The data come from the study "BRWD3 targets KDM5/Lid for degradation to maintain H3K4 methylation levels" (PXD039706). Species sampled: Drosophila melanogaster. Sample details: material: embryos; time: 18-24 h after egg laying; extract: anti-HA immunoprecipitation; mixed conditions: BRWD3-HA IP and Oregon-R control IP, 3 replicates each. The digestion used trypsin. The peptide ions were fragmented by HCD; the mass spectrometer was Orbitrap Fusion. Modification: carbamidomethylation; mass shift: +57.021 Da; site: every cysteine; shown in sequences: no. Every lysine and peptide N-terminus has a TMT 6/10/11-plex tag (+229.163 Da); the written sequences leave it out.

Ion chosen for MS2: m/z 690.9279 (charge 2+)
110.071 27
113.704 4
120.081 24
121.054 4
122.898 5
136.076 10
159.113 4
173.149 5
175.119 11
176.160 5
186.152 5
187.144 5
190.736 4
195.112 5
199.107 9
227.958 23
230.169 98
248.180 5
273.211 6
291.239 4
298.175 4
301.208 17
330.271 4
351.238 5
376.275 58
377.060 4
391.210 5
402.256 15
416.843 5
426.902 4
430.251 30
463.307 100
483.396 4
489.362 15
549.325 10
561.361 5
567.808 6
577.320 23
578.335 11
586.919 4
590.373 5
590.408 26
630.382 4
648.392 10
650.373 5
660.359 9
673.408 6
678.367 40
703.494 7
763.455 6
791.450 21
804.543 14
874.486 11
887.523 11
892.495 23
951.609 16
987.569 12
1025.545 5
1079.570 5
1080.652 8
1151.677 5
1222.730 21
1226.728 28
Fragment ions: 376.275: y1; 489.362: y2; 590.408: y3; 703.494: y4; 804.543: y5; 951.609: y6; 1080.652: y7; 301.208: b1; 430.251: b2; 577.320: b3; 678.367: b4; 791.450: b5; 892.495: b6; 660.359: b4-H2O; 874.486: b6-H2O; 987.569: b7-H2O; 273.211: a1; 402.256: a2; 549.325: a3; 650.373: a4; 763.455: a5; 120.081: immonium F; 230.169: intact tag
Peptide matches:
1) AEFTITIK: very high
Mods: only the fixed ones
Chemical formula: C59[13C]8H111N11[15N]2O17
Intensity explained: 55%
Backbone bonds with an ion: 7 of 7
Protein: Aminopeptidase (CG5839, Q8MRN5)
Protein positions: 208-215
Precursor neutral mass: 1379.841 Da